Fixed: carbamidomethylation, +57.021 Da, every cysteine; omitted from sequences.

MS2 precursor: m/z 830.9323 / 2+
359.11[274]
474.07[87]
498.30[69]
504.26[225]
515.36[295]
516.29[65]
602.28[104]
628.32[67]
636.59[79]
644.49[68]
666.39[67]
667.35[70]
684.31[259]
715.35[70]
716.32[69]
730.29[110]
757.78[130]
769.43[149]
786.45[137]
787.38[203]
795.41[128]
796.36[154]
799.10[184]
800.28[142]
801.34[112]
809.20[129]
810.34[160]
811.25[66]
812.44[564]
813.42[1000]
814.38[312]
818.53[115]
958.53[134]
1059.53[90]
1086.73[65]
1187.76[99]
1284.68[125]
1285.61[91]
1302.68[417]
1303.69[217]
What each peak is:
- 359.11: y3
- 474.07: y4 or b8(2+)
- 602.28: y5
- 636.59: y11(2+)
- 715.35: y6
- 818.53: b7
- 958.53: y8
- 1059.53: b9
- 1086.73: y9
- 1187.76: b10
- 1284.68: b11-18
- 1302.68: b11
- 1303.69: b11 13C
Candidate peptides:
#1 IFEANKDQLKDPDK - 0.99
Calculated mass: 1659.8468 Da; Error: +2.0 ppm; Share of listed intensity explained: 27%; Bonds covered: 8 of 13; Neutral mass: 1659.850 Da

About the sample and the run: Sample from Myxococcus xanthus DK 1622. Conditions of this sample: strain: DK1622; material: colony cells from interaction zone; medium: CTT agar (1.5%); pairing: wild type with wild type (non-boundary); genotype: wild type. Cleavage enzyme: trypsin. Which instrument and fragmentation? LTQ Orbitrap Velos and CID. Fragments were measured at unit resolution, so match them within 0.5 m/z.